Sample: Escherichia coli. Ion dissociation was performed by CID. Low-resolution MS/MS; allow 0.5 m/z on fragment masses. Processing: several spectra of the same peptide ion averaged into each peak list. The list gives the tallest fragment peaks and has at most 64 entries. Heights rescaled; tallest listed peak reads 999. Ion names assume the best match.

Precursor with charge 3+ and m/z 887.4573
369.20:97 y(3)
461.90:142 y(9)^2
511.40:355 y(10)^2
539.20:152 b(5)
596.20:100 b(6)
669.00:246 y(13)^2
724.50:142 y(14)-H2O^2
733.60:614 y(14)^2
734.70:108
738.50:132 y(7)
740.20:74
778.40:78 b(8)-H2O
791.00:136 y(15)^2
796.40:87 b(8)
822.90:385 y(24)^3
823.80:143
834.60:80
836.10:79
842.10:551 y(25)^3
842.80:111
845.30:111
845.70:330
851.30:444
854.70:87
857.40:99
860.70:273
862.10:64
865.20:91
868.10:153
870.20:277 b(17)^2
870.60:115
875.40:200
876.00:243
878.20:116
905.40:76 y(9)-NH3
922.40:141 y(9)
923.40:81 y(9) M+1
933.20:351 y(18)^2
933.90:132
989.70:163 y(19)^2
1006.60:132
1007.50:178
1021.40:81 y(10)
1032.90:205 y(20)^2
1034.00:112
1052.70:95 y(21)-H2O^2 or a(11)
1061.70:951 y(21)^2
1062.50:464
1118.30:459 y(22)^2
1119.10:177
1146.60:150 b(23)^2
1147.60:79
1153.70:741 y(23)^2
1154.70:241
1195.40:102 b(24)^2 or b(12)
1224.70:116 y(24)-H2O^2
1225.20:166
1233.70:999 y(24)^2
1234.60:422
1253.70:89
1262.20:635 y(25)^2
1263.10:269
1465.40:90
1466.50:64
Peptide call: HGC[Carbamidomethyl]ALGSIVGKDESVEVPSVGGRPPR 99%
Modified residues: carbamidomethylation on C3 | Calculated mass: 2659.3500 Da | Bonds covered: 15 of 25 | Protein: Cell division protein FtsA (ftsA, P0ABH0) | Location: 261-286 | Protein's organism: Escherichia coli | Stretches of unproven order: V9-K11, S14-E16, P18-S19, V20-R23, P24-R26